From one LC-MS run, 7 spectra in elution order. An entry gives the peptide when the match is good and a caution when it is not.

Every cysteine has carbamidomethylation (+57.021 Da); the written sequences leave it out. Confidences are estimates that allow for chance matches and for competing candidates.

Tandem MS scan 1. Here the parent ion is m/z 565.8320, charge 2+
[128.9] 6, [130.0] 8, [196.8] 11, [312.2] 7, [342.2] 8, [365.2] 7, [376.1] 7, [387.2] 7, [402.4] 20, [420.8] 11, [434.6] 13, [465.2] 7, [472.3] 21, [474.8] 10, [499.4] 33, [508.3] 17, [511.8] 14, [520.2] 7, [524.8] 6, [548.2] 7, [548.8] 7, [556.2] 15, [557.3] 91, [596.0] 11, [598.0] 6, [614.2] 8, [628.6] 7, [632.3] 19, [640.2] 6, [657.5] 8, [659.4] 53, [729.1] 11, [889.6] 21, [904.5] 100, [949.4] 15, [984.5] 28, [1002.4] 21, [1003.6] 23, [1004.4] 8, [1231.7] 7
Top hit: LLCSSAPVRK
Est. probability: 0.75
Peak assignments:
[128.9] 6 = none, [130.0] 8 = y1-NH3, [196.8] 11 = none, [312.2] 7 = none, [342.2] 8 = none, [365.2] 7 = none, [376.1] 7 = none, [387.2] 7 = b3, [402.4] 20 = y3, [420.8] 11 = none, [434.6] 13 = none, [465.2] 7 = none, [472.3] 21 = none, [474.8] 10 = none, [499.4] 33 = y4, [508.3] 17 = none, [511.8] 14 = none, [520.2] 7 = none, [524.8] 6 = none, [548.2] 7 = none, [548.8] 7 = none, [556.2] 15 = none, [557.3] 91 = prec-H2O++, [596.0] 11 = none, [598.0] 6 = none, [614.2] 8 = b6-H2O, [628.6] 7 = none, [632.3] 19 = b6, [640.2] 6 = none, [657.5] 8 = y6, [659.4] 53 = none, [729.1] 11 = none, [889.6] 21 = none, [904.5] 100 = y8, [949.4] 15 = none, [984.5] 28 = b9, [1002.4] 21 = none, [1003.6] 23 = none, [1004.4] 8 = none, [1231.7] 7 = none

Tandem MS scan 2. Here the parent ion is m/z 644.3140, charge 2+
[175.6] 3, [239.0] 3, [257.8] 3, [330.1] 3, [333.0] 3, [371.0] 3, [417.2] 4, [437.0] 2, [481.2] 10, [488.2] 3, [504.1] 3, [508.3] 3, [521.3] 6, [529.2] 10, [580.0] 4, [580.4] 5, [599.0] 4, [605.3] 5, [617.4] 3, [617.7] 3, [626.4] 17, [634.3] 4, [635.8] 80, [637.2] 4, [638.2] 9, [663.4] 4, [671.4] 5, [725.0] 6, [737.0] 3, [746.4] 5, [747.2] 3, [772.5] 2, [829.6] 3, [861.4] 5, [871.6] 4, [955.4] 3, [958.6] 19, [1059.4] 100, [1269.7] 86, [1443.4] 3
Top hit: LDTPDGKVEGEK
Est. probability: 0.80
Peak assignments:
[175.6] 3 = none, [239.0] 3 = none, [257.8] 3 = none, [330.1] 3 = b3, [333.0] 3 = y3, [371.0] 3 = none, [417.2] 4 = none, [437.0] 2 = none, [481.2] 10 = none, [488.2] 3 = none, [504.1] 3 = none, [508.3] 3 = none, [521.3] 6 = y10-H2O++, [529.2] 10 = none, [580.0] 4 = none, [580.4] 5 = none, [599.0] 4 = none, [605.3] 5 = none, [617.4] 3 = none, [617.7] 3 = none, [626.4] 17 = none, [634.3] 4 = none, [635.8] 80 = none, [637.2] 4 = none, [638.2] 9 = none, [663.4] 4 = none, [671.4] 5 = y6-H2O, [725.0] 6 = none, [737.0] 3 = none, [746.4] 5 = y7, [747.2] 3 = none, [772.5] 2 = none, [829.6] 3 = none, [861.4] 5 = y8, [871.6] 4 = none, [955.4] 3 = b9, [958.6] 19 = y9, [1059.4] 100 = y10, [1269.7] 86 = none, [1443.4] 3 = none

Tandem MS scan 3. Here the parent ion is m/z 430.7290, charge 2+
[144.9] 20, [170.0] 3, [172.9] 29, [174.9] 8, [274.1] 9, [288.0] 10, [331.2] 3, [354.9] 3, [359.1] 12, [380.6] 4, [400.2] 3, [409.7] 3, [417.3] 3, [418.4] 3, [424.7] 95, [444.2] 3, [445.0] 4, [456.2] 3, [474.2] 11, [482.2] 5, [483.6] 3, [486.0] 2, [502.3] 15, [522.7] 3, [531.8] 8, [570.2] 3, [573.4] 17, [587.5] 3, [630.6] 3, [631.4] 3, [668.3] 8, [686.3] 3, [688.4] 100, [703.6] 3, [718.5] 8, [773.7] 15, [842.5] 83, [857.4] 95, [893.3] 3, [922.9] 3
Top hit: TADADLVR
Est. probability: 0.99
Mass error: +4.1 ppm
Backbone bonds with an ion: 6 of 7
Peak assignments:
[144.9] 20 = a2, [170.0] 3 = none, [172.9] 29 = b2, [174.9] 8 = y1, [274.1] 9 = y2, [288.0] 10 = b3, [331.2] 3 = a4, [354.9] 3 = none, [359.1] 12 = b4, [380.6] 4 = none, [400.2] 3 = none, [409.7] 3 = none, [417.3] 3 = none, [418.4] 3 = none, [424.7] 95 = none, [444.2] 3 = none, [445.0] 4 = none, [456.2] 3 = b5-H2O, [474.2] 11 = b5, [482.2] 5 = none, [483.6] 3 = none, [486.0] 2 = none, [502.3] 15 = y4, [522.7] 3 = none, [531.8] 8 = none, [570.2] 3 = none, [573.4] 17 = y5, [587.5] 3 = none, [630.6] 3 = none, [631.4] 3 = none, [668.3] 8 = b7-H2O, [686.3] 3 = b7, [688.4] 100 = y6, [703.6] 3 = none, [718.5] 8 = none, [773.7] 15 = none, [842.5] 83 = none, [857.4] 95 = none, [893.3] 3 = none, [922.9] 3 = none

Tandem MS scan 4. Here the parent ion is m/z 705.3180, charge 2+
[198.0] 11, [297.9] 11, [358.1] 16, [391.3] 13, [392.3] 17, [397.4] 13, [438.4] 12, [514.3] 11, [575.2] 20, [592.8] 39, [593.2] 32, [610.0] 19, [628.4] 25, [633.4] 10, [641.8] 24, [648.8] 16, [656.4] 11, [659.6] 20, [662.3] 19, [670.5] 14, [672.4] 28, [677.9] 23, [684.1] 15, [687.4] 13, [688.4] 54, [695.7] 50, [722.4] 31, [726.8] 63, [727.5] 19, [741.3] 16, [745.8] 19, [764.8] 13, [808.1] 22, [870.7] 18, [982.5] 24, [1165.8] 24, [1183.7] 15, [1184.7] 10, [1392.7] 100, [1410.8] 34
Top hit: IIAENFESDSER
Est. probability: 0.80
Peak assignments:
[198.0] 11 = none, [297.9] 11 = none, [358.1] 16 = none, [391.3] 13 = y3, [392.3] 17 = none, [397.4] 13 = none, [438.4] 12 = none, [514.3] 11 = none, [575.2] 20 = y5-H2O, [592.8] 39 = none, [593.2] 32 = y5, [610.0] 19 = none, [628.4] 25 = none, [633.4] 10 = none, [641.8] 24 = none, [648.8] 16 = y11++, [656.4] 11 = none, [659.6] 20 = none, [662.3] 19 = none, [670.5] 14 = none, [672.4] 28 = none, [677.9] 23 = none, [684.1] 15 = none, [687.4] 13 = none, [688.4] 54 = b6, [695.7] 50 = none, [722.4] 31 = y6, [726.8] 63 = none, [727.5] 19 = none, [741.3] 16 = none, [745.8] 19 = none, [764.8] 13 = none, [808.1] 22 = none, [870.7] 18 = none, [982.5] 24 = none, [1165.8] 24 = none, [1183.7] 15 = y10, [1184.7] 10 = y10 M+1, [1392.7] 100 = none, [1410.8] 34 = none

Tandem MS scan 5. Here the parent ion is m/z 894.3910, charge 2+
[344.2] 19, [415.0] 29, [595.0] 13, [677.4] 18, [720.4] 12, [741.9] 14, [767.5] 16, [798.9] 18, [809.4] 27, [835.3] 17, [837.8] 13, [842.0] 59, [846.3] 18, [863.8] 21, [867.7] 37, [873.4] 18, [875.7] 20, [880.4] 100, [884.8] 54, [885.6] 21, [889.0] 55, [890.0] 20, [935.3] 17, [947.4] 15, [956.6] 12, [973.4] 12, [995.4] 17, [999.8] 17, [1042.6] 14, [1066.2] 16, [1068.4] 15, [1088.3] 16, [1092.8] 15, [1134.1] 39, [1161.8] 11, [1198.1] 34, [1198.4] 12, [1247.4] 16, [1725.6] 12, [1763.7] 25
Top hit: WTTAADFDLAAAYEDK
Est. probability: 0.90
Mass error: -21.0 ppm
Backbone bonds with an ion: 3 of 15
Peak assignments:
[344.2] 19 = none, [415.0] 29 = none, [595.0] 13 = none, [677.4] 18 = none, [720.4] 12 = none, [741.9] 14 = y14-H2O++, [767.5] 16 = y7, [798.9] 18 = none, [809.4] 27 = none, [835.3] 17 = none, [837.8] 13 = none, [842.0] 59 = none, [846.3] 18 = none, [863.8] 21 = none, [867.7] 37 = none, [873.4] 18 = none, [875.7] 20 = none, [880.4] 100 = y8, [884.8] 54 = none, [885.6] 21 = none, [889.0] 55 = none, [890.0] 20 = none, [935.3] 17 = none, [947.4] 15 = none, [956.6] 12 = none, [973.4] 12 = none, [995.4] 17 = y9, [999.8] 17 = none, [1042.6] 14 = none, [1066.2] 16 = none, [1068.4] 15 = none, [1088.3] 16 = none, [1092.8] 15 = none, [1134.1] 39 = none, [1161.8] 11 = none, [1198.1] 34 = none, [1198.4] 12 = none, [1247.4] 16 = none, [1725.6] 12 = none, [1763.7] 25 = none

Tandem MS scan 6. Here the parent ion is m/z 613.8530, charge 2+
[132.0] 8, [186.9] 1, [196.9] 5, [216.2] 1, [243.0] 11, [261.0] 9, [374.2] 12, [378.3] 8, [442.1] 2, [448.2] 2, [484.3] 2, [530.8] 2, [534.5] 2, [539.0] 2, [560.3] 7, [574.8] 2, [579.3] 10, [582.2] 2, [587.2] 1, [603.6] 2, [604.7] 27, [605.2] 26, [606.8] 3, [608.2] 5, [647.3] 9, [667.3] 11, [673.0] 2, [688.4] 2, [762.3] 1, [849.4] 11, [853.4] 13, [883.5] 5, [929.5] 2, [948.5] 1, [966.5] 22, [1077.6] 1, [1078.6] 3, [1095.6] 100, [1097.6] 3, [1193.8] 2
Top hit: FLIRYICNK
Est. probability: 0.40
Peak assignments:
[132.0] 8 = none, [186.9] 1 = none, [196.9] 5 = none, [216.2] 1 = none, [243.0] 11 = b2-H2O or y2-H2O, [261.0] 9 = y2 or b2, [374.2] 12 = b3, [378.3] 8 = none, [442.1] 2 = none, [448.2] 2 = none, [484.3] 2 = none, [530.8] 2 = none, [534.5] 2 = none, [539.0] 2 = none, [560.3] 7 = none, [574.8] 2 = none, [579.3] 10 = none, [582.2] 2 = none, [587.2] 1 = none, [603.6] 2 = none, [604.7] 27 = prec-H2O++, [605.2] 26 = none, [606.8] 3 = none, [608.2] 5 = none, [647.3] 9 = none, [667.3] 11 = none, [673.0] 2 = none, [688.4] 2 = none, [762.3] 1 = none, [849.4] 11 = none, [853.4] 13 = y6, [883.5] 5 = none, [929.5] 2 = none, [948.5] 1 = none, [966.5] 22 = y7 or b7, [1077.6] 1 = none, [1078.6] 3 = none, [1095.6] 100 = none, [1097.6] 3 = none, [1193.8] 2 = none

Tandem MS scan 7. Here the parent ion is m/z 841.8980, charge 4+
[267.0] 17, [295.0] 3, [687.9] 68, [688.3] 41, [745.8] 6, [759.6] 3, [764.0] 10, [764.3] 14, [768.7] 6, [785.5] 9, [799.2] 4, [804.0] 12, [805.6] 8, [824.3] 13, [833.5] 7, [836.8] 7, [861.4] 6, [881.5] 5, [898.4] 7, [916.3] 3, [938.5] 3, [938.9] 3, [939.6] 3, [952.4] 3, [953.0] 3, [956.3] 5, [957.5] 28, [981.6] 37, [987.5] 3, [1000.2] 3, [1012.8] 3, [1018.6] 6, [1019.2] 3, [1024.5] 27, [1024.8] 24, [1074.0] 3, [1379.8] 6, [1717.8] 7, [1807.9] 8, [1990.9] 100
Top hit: FFEACELDFTHHLIDDFRDPAYYTWR
Est. probability: 0.90
Mass error: +16.2 ppm
Backbone bonds with an ion: 9 of 25
Peak assignments:
[267.0] 17 = a2, [295.0] 3 = b2, [687.9] 68 = y10++, [688.3] 41 = none, [745.8] 6 = none, [759.6] 3 = none, [764.0] 10 = none, [764.3] 14 = none, [768.7] 6 = none, [785.5] 9 = y18+++, [799.2] 4 = none, [804.0] 12 = b19+++, [805.6] 8 = none, [824.3] 13 = b13++, [833.5] 7 = none, [836.8] 7 = none, [861.4] 6 = y20+++, [881.5] 5 = none, [898.4] 7 = none, [916.3] 3 = y14++, [938.5] 3 = none, [938.9] 3 = b15++, [939.6] 3 = none, [952.4] 3 = none, [953.0] 3 = none, [956.3] 5 = y7, [957.5] 28 = y22+++, [981.6] 37 = none, [987.5] 3 = none, [1000.2] 3 = none, [1012.8] 3 = none, [1018.6] 6 = none, [1019.2] 3 = none, [1024.5] 27 = y24+++, [1024.8] 24 = none, [1074.0] 3 = none, [1379.8] 6 = none, [1717.8] 7 = y13, [1807.9] 8 = none, [1990.9] 100 = b16

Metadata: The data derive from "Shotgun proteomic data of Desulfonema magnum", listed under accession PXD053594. Species: Desulfonema magnum str. Montpellier. The sample: material: cells; medium: phenylacetate; extract: whole-cell lysate, in-solution tryptic digest (shotgun). The proteins underwent trypsin digestion. These spectra were measured on Bruker Daltonics amaZon series. Low-resolution MS/MS; allow 0.5 m/z on fragment masses.